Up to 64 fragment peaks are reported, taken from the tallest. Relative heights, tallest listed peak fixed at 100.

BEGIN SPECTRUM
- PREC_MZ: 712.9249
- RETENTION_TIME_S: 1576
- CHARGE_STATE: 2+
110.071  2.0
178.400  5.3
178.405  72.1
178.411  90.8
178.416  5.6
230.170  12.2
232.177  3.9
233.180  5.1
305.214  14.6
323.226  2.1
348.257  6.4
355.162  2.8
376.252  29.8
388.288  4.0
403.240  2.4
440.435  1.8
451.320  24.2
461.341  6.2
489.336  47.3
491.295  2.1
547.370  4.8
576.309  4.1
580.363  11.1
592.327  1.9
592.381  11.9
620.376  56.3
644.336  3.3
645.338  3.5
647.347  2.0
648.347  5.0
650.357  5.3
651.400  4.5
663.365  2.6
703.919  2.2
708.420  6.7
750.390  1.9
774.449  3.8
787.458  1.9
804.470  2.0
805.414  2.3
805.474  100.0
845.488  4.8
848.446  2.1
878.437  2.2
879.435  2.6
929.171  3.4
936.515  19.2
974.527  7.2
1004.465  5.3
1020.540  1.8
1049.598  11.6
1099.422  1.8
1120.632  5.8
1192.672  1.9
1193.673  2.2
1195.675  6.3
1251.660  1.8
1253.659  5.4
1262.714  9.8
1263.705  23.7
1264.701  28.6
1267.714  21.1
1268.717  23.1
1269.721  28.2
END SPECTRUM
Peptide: (+304.21)-ALMPGAEK(+304.21) 99%
Mods: a TMTpro tag on the N-terminus and a TMTpro tag on K8
Calculated monoisotopic mass: 1423.8354 Da
Precursor error: -0.1 ppm
Bonds covered: 7 of 7
Precursor neutral mass: 1423.835 Da
Cleavage: one end was not made by the enzyme
Peak annotations: 451.320 y1; 580.363 y2; 651.400 y3; 708.420 y4; 805.474 y5; 403.240 y5++; 936.515 y6; 1049.598 y7; 376.252 b1; 489.336 b2; 620.376 b3; 774.449 b5; 845.488 b6; 974.527 b7; 787.458 y5-H2O; 348.257 a1; 461.341 a2; 592.381 a3; 703.919 prec-H2O++; 355.162 internal-PGAE; 305.214 tag ion

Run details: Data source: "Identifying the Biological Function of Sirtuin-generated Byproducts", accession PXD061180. Taxonomy: Homo sapiens. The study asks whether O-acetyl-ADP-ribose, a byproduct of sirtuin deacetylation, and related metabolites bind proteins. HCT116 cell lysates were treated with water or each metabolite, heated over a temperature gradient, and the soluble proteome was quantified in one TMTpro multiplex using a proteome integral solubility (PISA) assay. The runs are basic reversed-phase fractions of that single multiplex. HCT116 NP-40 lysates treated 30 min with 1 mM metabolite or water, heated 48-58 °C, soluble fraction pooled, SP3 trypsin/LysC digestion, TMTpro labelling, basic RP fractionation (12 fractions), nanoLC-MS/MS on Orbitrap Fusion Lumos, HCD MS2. Conditions of this sample: strain: HCT116; material: cell lysate; extract: soluble fraction after 48-58 °C heat gradient; multiplexed treatments: water control, O-acetyl-ADP-ribose, ADP-ribose, nicotinamide, NAD, AMP (1 mM each). Proteolytic enzyme: trypsin. Fragment spectra were generated by HCD and measured on Orbitrap Fusion Lumos.